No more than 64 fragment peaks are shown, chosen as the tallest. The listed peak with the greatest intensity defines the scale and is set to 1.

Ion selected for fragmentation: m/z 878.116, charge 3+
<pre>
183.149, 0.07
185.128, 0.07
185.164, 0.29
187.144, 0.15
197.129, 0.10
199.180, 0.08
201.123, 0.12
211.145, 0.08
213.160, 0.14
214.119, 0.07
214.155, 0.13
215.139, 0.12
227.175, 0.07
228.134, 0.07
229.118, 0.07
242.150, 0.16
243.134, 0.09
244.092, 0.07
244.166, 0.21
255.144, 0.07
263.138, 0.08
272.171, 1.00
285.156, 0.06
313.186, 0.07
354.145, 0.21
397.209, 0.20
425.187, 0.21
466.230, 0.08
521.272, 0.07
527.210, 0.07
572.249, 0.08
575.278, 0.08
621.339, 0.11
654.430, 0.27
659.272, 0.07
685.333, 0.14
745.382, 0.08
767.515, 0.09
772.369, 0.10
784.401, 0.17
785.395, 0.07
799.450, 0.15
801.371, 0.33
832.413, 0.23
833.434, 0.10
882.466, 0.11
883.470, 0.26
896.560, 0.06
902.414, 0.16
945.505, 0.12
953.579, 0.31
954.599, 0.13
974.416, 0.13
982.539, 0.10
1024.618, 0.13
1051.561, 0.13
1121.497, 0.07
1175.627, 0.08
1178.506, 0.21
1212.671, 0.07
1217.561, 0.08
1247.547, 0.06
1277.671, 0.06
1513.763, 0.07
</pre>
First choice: TFSH[+57.0215]ELSDFGLESTAGEIPVVAIR
Assignment confidence: 0.15
Next best: [+57.0215]-TFSHELSDFGLESTAGEIPVVAIR (0.15)
These differ only in where the modification sits.
Observed mass: 2631.326 Da
Peaks accounted for (best match):
  654.43 y6
  767.52 y7 +I
  896.56 y8 +E
  953.58 y9 +G
  1024.62 y10 +A
  1212.67 y12 +ST
  659.27 b5
  772.37 b6 +L
  974.42 b8 +SD
  1121.50 b9 +F
  1178.51 b10 +G

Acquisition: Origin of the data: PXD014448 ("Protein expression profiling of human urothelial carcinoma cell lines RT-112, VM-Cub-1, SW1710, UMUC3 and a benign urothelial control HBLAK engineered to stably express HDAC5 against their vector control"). Source organism: Homo sapiens. Experimental condition: strain: UM-UC-3; material: cultured cells; genotype: HDAC5 overexpression (lentiviral); health: urothelial carcinoma; medium: DMEM GlutaMAX with 10% fetal calf serum. Proteins were subjected to digestion with trypsin. Fragment spectra were generated by HCD and measured on Q Exactive.